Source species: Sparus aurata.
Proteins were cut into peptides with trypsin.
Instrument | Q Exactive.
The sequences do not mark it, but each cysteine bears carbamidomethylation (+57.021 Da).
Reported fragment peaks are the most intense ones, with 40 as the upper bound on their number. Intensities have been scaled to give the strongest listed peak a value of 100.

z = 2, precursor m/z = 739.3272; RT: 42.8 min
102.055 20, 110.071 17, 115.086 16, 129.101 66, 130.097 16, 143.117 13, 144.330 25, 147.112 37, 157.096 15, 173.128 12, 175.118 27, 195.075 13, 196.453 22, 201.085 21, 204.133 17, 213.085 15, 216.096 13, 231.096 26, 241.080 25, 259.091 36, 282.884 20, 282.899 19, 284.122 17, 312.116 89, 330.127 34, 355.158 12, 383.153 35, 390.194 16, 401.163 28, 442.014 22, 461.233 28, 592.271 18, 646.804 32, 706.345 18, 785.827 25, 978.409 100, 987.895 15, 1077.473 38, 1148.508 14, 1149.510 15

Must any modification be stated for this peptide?
Yes: deamidation on N6.

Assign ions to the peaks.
{"y1": 147.11, "y2": 204.13, "y4": 390.19, "y5": 461.23, "y6": 592.27, "y10": 978.41, "y11": 1077.47, "y12": 1148.51, "b2": 259.09, "b3": 330.13, "b4": 401.16, "y1-18": 129.10, "b2-18": 241.08, "b3-18": 312.12, "b4-18": 383.15, "a1": 102.06, "a2": 231.10, "EA internal": 201.09, "y12 13C": 1149.51}

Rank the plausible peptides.
  EEAAVN(deam)GDVMAGEGK | 95%

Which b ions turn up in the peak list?
b2, b3 and b4.

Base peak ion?
m/z 978.409 represents y10, namely the last 10 residues (NGDVMAGEGK), charge 1+.